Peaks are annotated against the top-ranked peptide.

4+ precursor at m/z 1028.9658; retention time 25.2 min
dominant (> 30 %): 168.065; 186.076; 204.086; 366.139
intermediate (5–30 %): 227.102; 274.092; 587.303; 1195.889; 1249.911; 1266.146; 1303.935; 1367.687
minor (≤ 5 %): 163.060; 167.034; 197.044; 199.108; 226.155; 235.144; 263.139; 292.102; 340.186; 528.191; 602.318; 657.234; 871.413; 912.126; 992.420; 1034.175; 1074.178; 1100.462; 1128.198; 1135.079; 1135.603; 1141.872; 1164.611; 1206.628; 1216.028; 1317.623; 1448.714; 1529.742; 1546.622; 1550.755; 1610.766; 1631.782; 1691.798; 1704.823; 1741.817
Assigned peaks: -
Best match: no confident match

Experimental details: Digestion enzyme: trypsin. Fragmentation type: HCD.